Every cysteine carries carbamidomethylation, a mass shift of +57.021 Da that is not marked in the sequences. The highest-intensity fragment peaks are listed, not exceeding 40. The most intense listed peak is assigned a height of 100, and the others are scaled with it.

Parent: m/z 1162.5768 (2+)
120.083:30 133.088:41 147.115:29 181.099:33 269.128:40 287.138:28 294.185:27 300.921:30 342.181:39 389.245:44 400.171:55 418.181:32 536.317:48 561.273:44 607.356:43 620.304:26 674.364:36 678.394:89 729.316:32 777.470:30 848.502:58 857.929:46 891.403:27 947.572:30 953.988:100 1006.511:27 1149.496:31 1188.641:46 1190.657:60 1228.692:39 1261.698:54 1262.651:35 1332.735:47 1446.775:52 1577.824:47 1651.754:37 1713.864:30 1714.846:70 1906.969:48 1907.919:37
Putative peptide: MGGTAPTMMNAANEVAVAAFLEK
Match probability: 0.99
Alternative assignments: none in contention
Modified residues: none; Monoisotopic mass: 2323.1011 Da; Matched intensity: 56%; Cleavages seen: 14 of 22; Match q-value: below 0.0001; Source protein: 1-deoxy-D-xylulose 5-phosphate reductoisomerase (dxr, A0AAW8R814); Species: Carnobacterium divergens; Order taken from the database: M1-A5, P6-M8, N13-E14, L21-E22
Fragment matches: y1 = 147.115; y3 = 389.245; y4 = 536.317; y5 = 607.356; y6 = 678.394; y7 = 777.470; y8 = 848.502; y9 = 947.572; y11 = 1190.657; y12 = 1261.698; y13 = 1332.735; y14 = 1446.775; y15 = 1577.824; y18 = 1906.969; y18++ = 953.988; b5 = 418.181; b5-H2O = 400.171; b8-H2O = 729.316; internal GGTA = 287.138; immonium F = 120.083

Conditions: Sample details: material: bacterial cells; medium: meat simulation medium; time: exponential growth phase. Protease: trypsin. MS2 spectra: HCD, acquired on Q Exactive HF-X.